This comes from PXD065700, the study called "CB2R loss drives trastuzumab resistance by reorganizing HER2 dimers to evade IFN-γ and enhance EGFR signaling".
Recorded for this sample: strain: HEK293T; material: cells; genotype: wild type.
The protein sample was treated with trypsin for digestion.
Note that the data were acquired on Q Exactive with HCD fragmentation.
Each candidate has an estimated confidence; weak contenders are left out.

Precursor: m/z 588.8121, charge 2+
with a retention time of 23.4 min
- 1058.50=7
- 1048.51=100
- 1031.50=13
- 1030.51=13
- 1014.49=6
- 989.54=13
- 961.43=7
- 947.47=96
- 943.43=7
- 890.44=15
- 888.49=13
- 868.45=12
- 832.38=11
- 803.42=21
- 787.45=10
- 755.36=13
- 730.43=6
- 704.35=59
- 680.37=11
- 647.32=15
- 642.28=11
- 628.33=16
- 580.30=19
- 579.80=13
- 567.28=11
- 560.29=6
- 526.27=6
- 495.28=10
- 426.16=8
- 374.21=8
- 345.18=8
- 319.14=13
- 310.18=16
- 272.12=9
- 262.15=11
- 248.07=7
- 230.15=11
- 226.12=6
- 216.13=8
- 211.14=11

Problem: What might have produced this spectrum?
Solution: KTGSVGSWGAAR (confidence 99%)

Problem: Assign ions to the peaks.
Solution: [(230.15, "b2"), (345.18, "internal-TGSV"), (374.21, "y4"), (560.29, "y5"), (579.80, "prec-H2O++"), (580.30, "prec-NH3++"), (647.32, "y6"), (704.35, "y7"), (890.44, "y9"), (947.47, "y10"), (1030.51, "y11-H2O"), (1031.50, "y11-NH3"), (1048.51, "y11")]